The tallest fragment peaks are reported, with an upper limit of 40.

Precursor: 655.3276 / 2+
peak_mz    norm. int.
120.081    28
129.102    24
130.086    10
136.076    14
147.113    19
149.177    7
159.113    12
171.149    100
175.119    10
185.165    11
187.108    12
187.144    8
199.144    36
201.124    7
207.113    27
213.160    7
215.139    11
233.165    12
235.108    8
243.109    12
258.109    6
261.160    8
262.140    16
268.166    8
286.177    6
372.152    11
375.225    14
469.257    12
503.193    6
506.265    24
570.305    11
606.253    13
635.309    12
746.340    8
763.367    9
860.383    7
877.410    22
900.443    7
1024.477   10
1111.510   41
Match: VVSFNQEMLDK
Match probability: 70%
Could also be: VVSFNQEMIDK, probability 25%
The sequence fits with Ile and with Leu.
Ions assigned (first sequence): {"a2": 171.149, "y9": 1111.510, "b2": 199.144, "immonium F": 120.081, "internal SF-CO": 207.113, "y1-H2O": 129.102, "y4": 506.265, "y7": 877.410, "y1": 147.113, "y2": 262.140, "y3": 375.225, "y5": 635.309, "internal VS": 187.108, "internal NQ": 243.109, "internal VS-CO": 159.113, "internal NQE": 372.152, "y1-NH3": 130.086, "y8": 1024.477, "y6": 763.367, "internal SF": 235.108, "y6-NH3": 746.340, "b3-H2O": 268.166, "y7-NH3": 860.383, "b3": 286.177, "internal QE": 258.109, "internal NQEM": 503.193}

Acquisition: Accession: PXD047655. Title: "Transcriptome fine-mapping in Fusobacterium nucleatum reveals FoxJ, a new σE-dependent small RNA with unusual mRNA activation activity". The sample analysed here came from Fusobacterium nucleatum subsp. nucleatum ATCC 23726. Sample details: strain: ATCC 23726; material: cells; genome: NZ_CP028109.1. The protease used was trypsin. Instrument used: Orbitrap Fusion. Fragmentation used: HCD.